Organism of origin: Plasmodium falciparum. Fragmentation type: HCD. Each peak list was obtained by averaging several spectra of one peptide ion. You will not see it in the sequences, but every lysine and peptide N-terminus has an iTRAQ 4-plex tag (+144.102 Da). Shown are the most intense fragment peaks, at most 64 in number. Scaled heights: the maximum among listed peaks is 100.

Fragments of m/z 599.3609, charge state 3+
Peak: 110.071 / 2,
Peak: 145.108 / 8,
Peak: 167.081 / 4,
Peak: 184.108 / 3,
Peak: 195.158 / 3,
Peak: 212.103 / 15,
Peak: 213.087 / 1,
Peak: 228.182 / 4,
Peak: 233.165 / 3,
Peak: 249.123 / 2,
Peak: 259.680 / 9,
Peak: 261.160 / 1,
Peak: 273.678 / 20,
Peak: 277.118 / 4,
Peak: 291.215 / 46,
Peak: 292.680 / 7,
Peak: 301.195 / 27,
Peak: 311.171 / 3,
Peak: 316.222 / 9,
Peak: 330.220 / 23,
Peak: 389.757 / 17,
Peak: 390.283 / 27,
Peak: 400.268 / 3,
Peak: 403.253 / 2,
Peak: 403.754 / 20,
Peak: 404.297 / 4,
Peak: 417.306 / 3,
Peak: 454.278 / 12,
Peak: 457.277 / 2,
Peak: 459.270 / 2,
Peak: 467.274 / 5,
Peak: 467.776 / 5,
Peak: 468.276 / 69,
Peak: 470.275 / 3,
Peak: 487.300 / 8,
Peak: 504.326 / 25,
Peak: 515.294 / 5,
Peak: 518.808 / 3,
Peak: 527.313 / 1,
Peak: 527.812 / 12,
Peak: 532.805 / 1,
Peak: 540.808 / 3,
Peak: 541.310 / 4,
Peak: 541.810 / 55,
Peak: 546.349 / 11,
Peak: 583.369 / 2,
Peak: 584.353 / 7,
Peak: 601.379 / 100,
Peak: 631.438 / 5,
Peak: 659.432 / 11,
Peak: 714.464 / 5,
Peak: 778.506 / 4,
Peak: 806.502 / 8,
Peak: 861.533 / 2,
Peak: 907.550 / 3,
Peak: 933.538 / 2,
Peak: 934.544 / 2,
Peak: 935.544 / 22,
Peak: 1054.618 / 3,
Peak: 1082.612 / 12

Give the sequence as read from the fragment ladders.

Converting the precursor at m/z 599.3609 (3+) to neutral mass gives 1795.061 Da.

y series, reading in from the C-terminus, initial value water plus a proton (19.018):
y1 291.215: +272.197 = K(+144.10)
y2 390.283: +99.068 = V
y3 504.326: +114.043 = N
y4 601.379: +97.053 = P
y5 714.464: +113.085 = L/I
y6 861.533: +147.069 = F
From the last y ion up to MH+: 934.54 = an unassigned stretch

b series (read from the N-terminus; start 1.007, a proton):
b1 417.306: +416.299 = K(+144.10) with the terminal +144.10
b2 546.349: +129.043 = E
b3 659.432: +113.083 = L/I
b4 806.502: +147.070 = F
b5 935.544: +129.042 = E
b6 1082.612: +147.068 = F

Result: KELFEFLPNVK, 1795.061 Da (calculated). The masses do not tell L from I, so that choice is not read from the ladders.

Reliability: 99%
Peak assignments:
* 291.215 = y1 +K
* 390.283 = y2 +V
* 504.326 = y3 +N
* 601.379 = y4 +P
* 301.195 = y4^2
* 714.464 = y5 +L
* 861.533 = y6 +F
* 417.306 = b1 +K
* 546.349 = b2 +E
* 273.678 = b2^2
* 659.432 = b3 +L
* 330.220 = b3^2
* 806.502 = b4 +F
* 403.754 = b4^2
* 935.544 = b5 +E
* 468.276 = b5^2
* 1082.612 = b6 +F
* 541.810 = b6^2
* 487.300 = y3-NH3
* 583.369 = y4-H2O
* 584.353 = y4-NH3
* 292.680 = y4-NH3^2
* 459.270 = b5-H2O^2
* 532.805 = b6-H2O^2
* 631.438 = a3
* 778.506 = a4
* 907.550 = a5
* 1054.618 = a6
* 184.108 = int(PN-CO)
* 212.103 = int(PN)
* 233.165 = int(LF-CO)
* 249.123 = int(FE-CO)
* 261.160 = int(LF)
* 277.118 = int(FE)
* 311.171 = int(PNV)
* 145.108 = whole tag